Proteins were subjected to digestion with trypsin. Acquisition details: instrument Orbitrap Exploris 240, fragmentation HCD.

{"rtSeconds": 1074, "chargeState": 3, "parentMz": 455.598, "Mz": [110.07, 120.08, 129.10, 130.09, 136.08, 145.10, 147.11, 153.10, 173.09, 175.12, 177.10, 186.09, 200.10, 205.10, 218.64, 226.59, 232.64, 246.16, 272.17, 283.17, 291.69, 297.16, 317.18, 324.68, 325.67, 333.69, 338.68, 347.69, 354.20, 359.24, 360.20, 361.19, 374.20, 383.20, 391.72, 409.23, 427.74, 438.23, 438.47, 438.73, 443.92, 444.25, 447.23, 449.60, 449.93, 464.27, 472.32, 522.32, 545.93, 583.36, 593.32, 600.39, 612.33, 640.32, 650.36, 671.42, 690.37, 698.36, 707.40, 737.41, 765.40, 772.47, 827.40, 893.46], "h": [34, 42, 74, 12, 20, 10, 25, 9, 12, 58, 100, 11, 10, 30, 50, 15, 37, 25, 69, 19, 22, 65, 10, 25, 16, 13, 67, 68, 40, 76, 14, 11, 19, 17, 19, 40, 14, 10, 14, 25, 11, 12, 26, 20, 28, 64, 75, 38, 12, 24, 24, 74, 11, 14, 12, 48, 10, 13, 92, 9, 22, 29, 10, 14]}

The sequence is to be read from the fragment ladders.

At charge 3+, a precursor m/z of 455.598 gives a neutral mass of 1363.772 Da.

Stepping through the y ions from the C-terminus, beginning from water plus a proton (19.018):
y1 175.12: +156.10 = R
y2 246.16: +71.04 = A
y3 359.24: +113.08 = L/I
y4 472.32: +113.08 = L/I
y5 600.39: +128.07 = Q
y6 671.42: +71.03 = A
y7 772.47: +101.05 = T
Whole peptide (MH+) minus the last y ion: 592.31 = a gap, not read here

Series: b; read from: N-terminus; start: a proton (1.007):
b? 464.27: +463.26 = a gap, not read here
b? 593.32: +129.05 = E
b? 765.40: +172.08 = a gap that fits A + T (order open)
b? 893.46: +128.06 = Q

So far the sequence reads (463.26 Da)ETAQLLAR, with masses in place of the unread parts. Leu and Ile weigh the same, so both are written L.

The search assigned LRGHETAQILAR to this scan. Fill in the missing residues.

LRGH accounts for the 463.26 gap (calc. 463.266).
The peptide's calculated mass is 1363.768 Da.

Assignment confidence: 99%
Fragment matches:
- 110.07: imm. H
- 145.10: int(TA-CO)
- 173.09: int(TA)
- 175.12: y1
- 200.10: int(AQ)
- 232.64: b4++
- 246.16: y2
- 297.16: b5++
- 338.68: b6-H2O++
- 347.69: b6++
- 359.24: y3
- 374.20: b7-H2O++
- 383.20: b7++
- 438.23: b8-H2O++
- 447.23: b8++
- 449.60: parent-H2O+++
- 449.93: parent-NH3+++
- 464.27: b4
- 472.32: y4
- 583.36: y5-NH3
- 593.32: b5
- 600.39: y5
- 671.42: y6
- 737.41: a7
- 765.40: b7
- 772.47: y7
- 893.46: b8